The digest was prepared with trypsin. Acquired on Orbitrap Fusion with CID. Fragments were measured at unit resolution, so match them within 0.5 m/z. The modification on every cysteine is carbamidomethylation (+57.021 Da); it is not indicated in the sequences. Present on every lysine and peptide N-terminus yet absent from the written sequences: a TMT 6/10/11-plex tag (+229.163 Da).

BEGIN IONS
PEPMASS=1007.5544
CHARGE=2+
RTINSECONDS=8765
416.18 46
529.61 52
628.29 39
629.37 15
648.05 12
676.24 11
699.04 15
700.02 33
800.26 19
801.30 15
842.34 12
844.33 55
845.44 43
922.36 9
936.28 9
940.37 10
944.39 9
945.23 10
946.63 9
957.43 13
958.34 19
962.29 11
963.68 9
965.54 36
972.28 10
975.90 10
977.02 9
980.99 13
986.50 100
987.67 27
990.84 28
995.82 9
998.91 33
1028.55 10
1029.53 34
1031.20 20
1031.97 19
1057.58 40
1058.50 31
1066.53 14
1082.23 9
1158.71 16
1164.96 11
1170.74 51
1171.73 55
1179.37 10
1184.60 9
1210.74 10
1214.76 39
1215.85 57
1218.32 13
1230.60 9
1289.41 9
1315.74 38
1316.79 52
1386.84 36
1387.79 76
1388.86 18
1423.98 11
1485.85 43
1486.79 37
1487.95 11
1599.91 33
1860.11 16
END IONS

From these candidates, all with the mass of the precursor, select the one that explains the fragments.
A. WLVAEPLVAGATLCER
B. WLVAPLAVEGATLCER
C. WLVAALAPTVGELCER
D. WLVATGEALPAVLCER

D
Matches among the b and y ions: 8 for A, 10 for B, 9 for C and 16 for D.

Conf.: firm, 99%
Ions assigned: 986.50 = b_7 | 844.33 = y_7 | 529.61 = b_2 | 1170.74 = b_9 | 416.18 = b_1 | 1485.85 = y_14 | 1057.58 = b_8 | 628.29 = b_3 | 1214.76 = y_11 | 1315.74 = y_12 | 1486.79 = y_14 iso1 | 1386.84 = y_13 | 998.91 = precursor-18(2+) | 1058.50 = b_8 iso1 | 987.67 = b_7 iso1 | 800.26 = y_15(2+) or b_5 | 629.37 = b_3 iso1 | 957.43 = y_8 | 676.24 = y_5 | 1028.55 = y_9